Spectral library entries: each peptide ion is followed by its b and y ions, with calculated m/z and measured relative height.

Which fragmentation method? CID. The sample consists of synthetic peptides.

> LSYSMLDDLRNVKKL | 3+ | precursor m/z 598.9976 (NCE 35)
201.123	4	b2
260.197	2	y2
435.798	7	y7++
451.219	1	b4
493.311	5	y8++
550.825	6	y9++
582.259	3	b5
607.367	4	y10++
672.887	15	y11++
716.403	35	y12++
768.398	1	b13++
797.935	100	y13++
832.445	8	b14++
841.451	41	y14++
870.588	2	y7
925.397	1	b8
985.615	2	y8

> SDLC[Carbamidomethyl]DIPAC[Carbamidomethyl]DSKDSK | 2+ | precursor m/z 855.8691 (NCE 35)
316.150	2	b3
349.172	2	y3
476.181	2	b4
504.227	2	y9++
560.769	3	y10++
564.299	5	y5
591.208	15	b5
679.326	3	y6
698.298	6	y12++
704.292	14	b6
754.840	33	y13++
782.816	2	b14++
801.345	2	b7
812.353	1	y14++
839.356	4	y7
910.393	4	y8
1007.446	100	y9
1120.530	16	y10
1147.439	2	b10
1235.557	7	y11
1395.588	2	y12
1477.593	11	b13
1564.625	2	b14

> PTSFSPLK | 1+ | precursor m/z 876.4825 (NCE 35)
260.197	3	y2
286.140	4	b3
357.250	100	y3
433.208	7	b4
444.282	45	y4
520.240	31	b5
591.350	24	y5
617.293	13	b6
678.382	49	y6
730.377	29	b7
779.430	16	y7

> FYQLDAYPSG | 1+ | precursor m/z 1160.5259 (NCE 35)
423.187	2	y4
439.198	2	b3
552.282	1	b4
667.309	4	b5
722.336	1	y7
738.346	10	b6
901.409	100	b7
998.462	2	b8
1085.494	3	b9

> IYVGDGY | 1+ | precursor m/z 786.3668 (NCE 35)
239.103	2	y2
277.155	23	b2
354.130	2	y3
376.223	7	b3
411.151	9	y4
433.245	12	b4
510.219	100	y5
548.271	39	b5
605.293	22	b6
673.283	14	y6